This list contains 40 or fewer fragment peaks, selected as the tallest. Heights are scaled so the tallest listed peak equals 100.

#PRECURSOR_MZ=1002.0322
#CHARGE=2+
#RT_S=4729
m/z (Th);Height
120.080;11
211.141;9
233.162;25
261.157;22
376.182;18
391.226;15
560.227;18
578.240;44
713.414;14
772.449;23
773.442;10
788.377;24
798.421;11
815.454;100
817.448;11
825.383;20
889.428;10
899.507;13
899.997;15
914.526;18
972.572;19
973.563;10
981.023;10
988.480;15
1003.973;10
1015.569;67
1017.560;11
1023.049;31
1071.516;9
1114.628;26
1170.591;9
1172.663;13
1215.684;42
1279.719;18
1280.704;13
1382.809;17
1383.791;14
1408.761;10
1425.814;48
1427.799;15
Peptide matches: {"LFDSDPITVTVPVEVSR(cit)K": "90%"}
PTMs: citrullination on R17; Calculated mass: 2002.0623 Da; Intensity explained: 66%; Protein: Clusterin (CLU, P10909); Position in protein: 409-426; Species: Homo sapiens; Precursor neutral mass: 2002.050 Da; Stretches of unproven order: L1-F2, S4-D5, P6-I7, P12-V15, S16-K18
Peak identities: y(7) at 815.454, y(9) at 1015.569, y(13) at 1425.814, b(5) at 578.240, y(11) at 1215.684, y(10) at 1114.628, a(2) at 233.162, b(7) at 788.377, b(2) at 261.157, y(8) at 914.526, b(3) at 376.182, b(5)-H2O at 560.227, b(9) at 988.480, y(3) at 391.226, y(13)(2+) at 713.414, imm F at 120.080, y(7)-NH3 at 798.421, b(8) at 889.428, b(11)-H2O at 1170.591, int. PI at 211.141, b(10)-H2O at 1071.516

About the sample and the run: Source species: Homo sapiens. Conditions of this sample: material: tracheal aspirate; clinical group: intubated premature infant with lung injury. The protease used was trypsin. Fragmentation was carried out by HCD, with Q Exactive as the instrument.